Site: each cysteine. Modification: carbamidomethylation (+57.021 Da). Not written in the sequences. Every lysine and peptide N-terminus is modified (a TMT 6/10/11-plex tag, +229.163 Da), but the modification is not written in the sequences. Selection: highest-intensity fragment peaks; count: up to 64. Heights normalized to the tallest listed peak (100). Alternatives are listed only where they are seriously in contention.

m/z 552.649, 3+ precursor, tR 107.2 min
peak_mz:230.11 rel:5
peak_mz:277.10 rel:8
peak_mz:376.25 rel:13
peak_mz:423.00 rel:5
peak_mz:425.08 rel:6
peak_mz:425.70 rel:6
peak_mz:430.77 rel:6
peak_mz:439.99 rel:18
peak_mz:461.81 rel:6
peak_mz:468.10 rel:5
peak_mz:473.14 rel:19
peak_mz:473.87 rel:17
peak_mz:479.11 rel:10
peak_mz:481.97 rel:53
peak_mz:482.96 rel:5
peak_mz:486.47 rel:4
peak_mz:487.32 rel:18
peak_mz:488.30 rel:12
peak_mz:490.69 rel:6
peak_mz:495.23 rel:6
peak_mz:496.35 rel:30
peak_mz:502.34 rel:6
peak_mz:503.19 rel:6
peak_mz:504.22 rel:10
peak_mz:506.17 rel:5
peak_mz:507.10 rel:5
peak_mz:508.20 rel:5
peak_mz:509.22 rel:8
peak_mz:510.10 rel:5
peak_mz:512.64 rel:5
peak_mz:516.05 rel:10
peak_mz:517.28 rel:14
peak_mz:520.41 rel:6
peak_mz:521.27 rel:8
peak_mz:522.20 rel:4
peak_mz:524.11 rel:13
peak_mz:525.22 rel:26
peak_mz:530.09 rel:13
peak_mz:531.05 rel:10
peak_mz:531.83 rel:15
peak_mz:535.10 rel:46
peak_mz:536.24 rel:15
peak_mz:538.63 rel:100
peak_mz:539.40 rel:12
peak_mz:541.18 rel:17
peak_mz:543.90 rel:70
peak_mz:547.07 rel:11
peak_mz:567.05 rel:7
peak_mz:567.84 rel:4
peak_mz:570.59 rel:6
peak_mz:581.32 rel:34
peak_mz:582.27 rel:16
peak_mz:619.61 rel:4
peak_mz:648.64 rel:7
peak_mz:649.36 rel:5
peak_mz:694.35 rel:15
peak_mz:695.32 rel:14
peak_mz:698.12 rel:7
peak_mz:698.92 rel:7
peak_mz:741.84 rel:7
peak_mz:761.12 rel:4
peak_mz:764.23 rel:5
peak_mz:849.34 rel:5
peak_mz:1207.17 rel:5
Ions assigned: 376.25 is a2; 481.97 is b7++; 506.17 is y4-H2O; 524.11 is y4; 538.63 is b8++; 567.05 is b9++; 581.32 is y5; 582.27 is y5 isotope; 694.35 is y6; 698.12 is b11++; 849.34 is b6
Peptide: SSAFLNLIGYVSR [probable]
Modifications: only the fixed ones; Matched intensity: 31%; Backbone bonds with an ion: 5 of 12; Cleavage: one end was not made by the enzyme

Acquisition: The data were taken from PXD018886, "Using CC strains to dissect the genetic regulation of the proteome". Sample source (organism): Mus musculus. Conditions of this sample: material: liver; strain: Collaborative Cross inbred strains (mixed); mixed: 10 Collaborative Cross mice of both sexes plus pooled reference channel. Protein cleavage by trypsin. Fragment spectra were generated by CID and measured on Orbitrap Fusion Lumos. Expect fragment mass errors of up to 0.5 m/z.